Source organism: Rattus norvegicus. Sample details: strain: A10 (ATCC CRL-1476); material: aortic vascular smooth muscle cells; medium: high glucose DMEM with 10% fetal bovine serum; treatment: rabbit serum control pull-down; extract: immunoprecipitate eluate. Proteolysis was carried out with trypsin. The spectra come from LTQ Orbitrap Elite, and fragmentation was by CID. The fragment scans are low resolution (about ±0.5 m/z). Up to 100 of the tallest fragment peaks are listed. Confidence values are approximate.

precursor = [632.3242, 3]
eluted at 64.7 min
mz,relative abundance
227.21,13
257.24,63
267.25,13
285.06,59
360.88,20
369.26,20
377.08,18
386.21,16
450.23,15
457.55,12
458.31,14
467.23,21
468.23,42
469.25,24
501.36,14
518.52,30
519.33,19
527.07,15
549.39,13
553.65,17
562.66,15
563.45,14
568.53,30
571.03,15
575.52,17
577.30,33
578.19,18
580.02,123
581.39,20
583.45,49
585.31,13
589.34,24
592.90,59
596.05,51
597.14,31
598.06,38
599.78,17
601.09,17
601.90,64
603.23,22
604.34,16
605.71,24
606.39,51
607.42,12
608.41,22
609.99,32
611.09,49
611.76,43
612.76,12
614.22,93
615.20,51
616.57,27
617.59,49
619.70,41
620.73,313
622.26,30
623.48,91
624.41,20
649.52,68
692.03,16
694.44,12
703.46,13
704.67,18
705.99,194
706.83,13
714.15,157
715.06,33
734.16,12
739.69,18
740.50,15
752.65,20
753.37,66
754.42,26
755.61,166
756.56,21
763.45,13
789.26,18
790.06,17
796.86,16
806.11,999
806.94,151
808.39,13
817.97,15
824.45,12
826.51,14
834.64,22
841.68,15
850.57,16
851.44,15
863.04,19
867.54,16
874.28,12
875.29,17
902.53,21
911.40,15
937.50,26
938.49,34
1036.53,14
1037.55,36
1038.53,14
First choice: [+57.0215]-NLTVILSDASAPGEGEHK, moderate
What each peak is:
806.11 → y(16)^2
620.73 → b(12)^2
705.99 → y(14)^2
755.61 → y(15)^2
753.37 → y(7)
592.90 → y(12)^2
285.06 → b(2)
468.23 → b(4)-NH3
754.42 → y(7) iso1
467.23 → b(4)-H2O